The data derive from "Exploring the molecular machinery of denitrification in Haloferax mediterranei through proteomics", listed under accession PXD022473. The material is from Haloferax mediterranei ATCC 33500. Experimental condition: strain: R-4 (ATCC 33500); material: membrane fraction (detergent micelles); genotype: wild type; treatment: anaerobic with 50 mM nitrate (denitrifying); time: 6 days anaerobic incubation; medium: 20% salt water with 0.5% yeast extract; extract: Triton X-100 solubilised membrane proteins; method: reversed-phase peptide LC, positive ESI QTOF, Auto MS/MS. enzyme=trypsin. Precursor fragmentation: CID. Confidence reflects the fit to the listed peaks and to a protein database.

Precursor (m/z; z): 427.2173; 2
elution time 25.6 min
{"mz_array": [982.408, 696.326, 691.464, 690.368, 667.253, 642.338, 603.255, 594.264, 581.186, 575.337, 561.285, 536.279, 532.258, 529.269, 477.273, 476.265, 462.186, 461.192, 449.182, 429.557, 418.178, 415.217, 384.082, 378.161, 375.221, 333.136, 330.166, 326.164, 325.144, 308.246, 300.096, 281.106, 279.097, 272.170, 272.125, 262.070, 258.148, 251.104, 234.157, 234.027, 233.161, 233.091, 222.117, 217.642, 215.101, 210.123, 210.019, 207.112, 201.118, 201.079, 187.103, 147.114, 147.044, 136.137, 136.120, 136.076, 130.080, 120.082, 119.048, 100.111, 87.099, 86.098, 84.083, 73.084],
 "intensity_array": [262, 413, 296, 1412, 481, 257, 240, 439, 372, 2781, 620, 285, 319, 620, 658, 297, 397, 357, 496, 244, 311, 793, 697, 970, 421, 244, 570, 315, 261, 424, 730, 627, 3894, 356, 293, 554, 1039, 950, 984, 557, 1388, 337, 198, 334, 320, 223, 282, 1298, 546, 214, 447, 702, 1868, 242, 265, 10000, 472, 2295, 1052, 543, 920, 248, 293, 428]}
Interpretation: YDVTVEK (prob. 99%)
Chemical formula: C38H60N8O14 | Matched intensity: 47% | Bonds covered: 5 of 6 | Source protein: Large ribosomal subunit protein uL23 (rplW, I3R7Q7) | Location: 44-50 | Observed mass: 852.420 Da | Order not shown by the fragments: V5-E6
Annotation: 136.076 is immonium Y; 279.097 is b2; 575.337 is y5; 690.368 is y6; 258.148 is y2-H2O; 378.161 is b3; 251.104 is a2; 415.217 is internal-DVTV; 147.114 is y1; 330.166 is internal-TVE; 375.221 is y3; 215.101 is internal-DV; 476.265 is y4